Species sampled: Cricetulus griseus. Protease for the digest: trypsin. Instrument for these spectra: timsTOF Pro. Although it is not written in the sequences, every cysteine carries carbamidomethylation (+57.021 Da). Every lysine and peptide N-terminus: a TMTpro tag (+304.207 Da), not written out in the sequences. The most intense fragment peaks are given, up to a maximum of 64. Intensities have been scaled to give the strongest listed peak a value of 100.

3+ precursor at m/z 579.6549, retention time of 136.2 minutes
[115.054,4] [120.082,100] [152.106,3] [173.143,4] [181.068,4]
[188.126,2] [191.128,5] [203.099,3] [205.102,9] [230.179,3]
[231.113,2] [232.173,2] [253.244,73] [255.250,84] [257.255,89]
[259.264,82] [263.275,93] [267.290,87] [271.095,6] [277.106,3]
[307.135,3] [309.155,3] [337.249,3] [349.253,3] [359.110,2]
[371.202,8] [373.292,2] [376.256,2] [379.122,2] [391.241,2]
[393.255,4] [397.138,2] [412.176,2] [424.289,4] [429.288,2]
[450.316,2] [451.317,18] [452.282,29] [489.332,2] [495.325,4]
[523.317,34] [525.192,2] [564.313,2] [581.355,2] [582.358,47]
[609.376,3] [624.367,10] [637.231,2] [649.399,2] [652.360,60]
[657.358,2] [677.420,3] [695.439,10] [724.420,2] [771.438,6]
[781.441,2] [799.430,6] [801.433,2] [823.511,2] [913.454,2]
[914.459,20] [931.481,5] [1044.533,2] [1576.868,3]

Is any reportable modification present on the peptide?
No modifications to list.

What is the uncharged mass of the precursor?
Take the m/z, subtract 1.00728, multiply what remains by 3, and you get 1735.943 Da.

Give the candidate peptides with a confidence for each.
FAEFDQIMK
Est. probability: 99%
Alternatives: none found

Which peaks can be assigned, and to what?
120.08 imm F
424.29 a1+
451.32 y1+
452.28 b1+
495.33 a2+
523.32 b2+
582.36 y2+
624.37 a3+
652.36 b3+
695.44 y3+
771.44 a4+
799.43 b4+
823.51 y4+
914.46 b5+